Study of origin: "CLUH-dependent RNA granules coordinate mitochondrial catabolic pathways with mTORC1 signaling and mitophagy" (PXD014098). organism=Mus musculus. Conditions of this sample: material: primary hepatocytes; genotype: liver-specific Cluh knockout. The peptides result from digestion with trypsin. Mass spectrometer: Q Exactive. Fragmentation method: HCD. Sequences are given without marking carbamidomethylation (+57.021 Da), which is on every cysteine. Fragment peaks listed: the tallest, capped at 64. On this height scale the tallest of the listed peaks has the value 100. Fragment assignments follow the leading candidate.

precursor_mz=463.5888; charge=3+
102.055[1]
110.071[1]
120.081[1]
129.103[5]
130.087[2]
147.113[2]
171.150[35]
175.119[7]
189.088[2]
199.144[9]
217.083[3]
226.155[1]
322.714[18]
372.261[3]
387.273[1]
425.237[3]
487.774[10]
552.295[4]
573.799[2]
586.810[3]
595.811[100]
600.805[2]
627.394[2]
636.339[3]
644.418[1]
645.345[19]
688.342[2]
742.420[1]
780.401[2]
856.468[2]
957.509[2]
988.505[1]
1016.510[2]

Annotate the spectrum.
{"102.055": "imm. E", "171.150": "a2", "175.119": "y1", "189.088": "int. SE-CO", "199.144": "b2", "217.083": "int. SE", "322.714": "y5++", "387.273": "y3", "487.774": "y8++", "552.295": "y9++", "586.810": "y10-H2O++", "595.811": "y10++", "627.394": "y5-NH3", "636.339": "y11-H2O++", "644.418": "y5", "645.345": "y11++", "742.420": "y6-NH3", "856.468": "y7-NH3", "957.509": "y8-NH3"}

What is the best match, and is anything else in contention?
VVSETNDTRVLR
ID confidence: confident